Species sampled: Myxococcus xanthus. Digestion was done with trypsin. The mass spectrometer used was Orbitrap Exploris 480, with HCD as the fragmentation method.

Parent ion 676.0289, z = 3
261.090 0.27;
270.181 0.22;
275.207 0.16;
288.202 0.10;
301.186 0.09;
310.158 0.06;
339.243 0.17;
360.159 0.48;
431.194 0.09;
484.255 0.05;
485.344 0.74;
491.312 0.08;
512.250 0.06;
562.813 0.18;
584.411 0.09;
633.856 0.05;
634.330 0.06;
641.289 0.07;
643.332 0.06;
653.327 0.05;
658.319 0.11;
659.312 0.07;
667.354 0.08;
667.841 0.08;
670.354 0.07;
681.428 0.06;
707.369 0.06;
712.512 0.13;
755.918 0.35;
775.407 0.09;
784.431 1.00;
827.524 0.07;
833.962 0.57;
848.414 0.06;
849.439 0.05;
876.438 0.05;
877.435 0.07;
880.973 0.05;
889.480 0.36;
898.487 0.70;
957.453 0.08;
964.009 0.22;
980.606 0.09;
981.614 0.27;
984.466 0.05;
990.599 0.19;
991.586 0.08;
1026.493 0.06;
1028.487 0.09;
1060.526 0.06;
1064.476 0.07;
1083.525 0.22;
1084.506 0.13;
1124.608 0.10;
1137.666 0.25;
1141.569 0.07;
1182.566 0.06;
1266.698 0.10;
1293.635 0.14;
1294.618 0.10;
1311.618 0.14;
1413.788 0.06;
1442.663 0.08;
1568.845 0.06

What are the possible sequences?
VMEVGPFEFYDKVPLKK
Chance of being right: 99%

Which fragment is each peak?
[(275.207, "y2"), (485.344, "y4"), (584.411, "y5"), (712.512, "y6"), (827.524, "y7"), (990.599, "y8"), (1137.666, "y9"), (1266.698, "y10"), (633.856, "y10^2+"), (1413.788, "y11"), (755.918, "y12^2+"), (784.431, "y13^2+"), (833.962, "y14^2+"), (898.487, "y15^2+"), (964.009, "y16^2+"), (360.159, "b3"), (1442.663, "b12"), (876.438, "b15^2+"), (889.480, "y15-H2O^2+"), (670.354, "precursor-NH3^3+"), (261.090, "int(ME)"), (431.194, "int(GPFE)")]